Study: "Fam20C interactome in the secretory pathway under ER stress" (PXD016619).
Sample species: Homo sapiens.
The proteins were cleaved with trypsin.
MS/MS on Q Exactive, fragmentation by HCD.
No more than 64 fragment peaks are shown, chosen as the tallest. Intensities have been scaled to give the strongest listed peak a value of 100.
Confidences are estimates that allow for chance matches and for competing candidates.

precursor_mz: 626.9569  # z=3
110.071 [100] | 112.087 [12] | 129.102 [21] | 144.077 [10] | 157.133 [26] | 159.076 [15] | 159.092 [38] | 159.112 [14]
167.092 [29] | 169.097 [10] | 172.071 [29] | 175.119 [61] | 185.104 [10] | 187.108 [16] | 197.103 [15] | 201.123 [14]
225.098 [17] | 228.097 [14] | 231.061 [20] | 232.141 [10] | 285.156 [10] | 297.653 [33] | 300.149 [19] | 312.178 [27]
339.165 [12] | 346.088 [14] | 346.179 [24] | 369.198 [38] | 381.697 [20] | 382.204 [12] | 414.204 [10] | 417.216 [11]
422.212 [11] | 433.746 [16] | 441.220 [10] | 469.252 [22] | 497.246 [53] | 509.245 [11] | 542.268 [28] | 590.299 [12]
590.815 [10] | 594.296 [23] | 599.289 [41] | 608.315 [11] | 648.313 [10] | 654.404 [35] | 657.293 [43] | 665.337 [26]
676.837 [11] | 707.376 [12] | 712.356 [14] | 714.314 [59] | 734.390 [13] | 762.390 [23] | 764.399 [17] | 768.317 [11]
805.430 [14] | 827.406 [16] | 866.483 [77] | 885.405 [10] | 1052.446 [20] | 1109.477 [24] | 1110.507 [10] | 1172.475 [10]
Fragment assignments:
m/z 175.119: y1
m/z 369.198: y2
m/z 185.104: y2²⁺
m/z 599.289: y4
m/z 300.149: y4²⁺
m/z 714.314: y5
m/z 827.406: y6
m/z 414.204: y6²⁺
m/z 1172.475: y9
m/z 172.071: b2
m/z 285.156: b3
m/z 422.212: b4
m/z 509.245: b5
m/z 608.315: b6
m/z 707.376: b7
m/z 590.299: b6-H2O
m/z 144.077: a2
m/z 346.088: int. DDD
m/z 110.071: H immonium
m/z 112.087: R-NH3 immonium
Shortlist:
  NGLHSVVDDDLDTEH[Carbamidomethyl]R (confidence 0.60)
  NGLHSVVDDDLD[Carbamidomethyl]TEHR (confidence 0.05)
Neutral mass: 1877.849 Da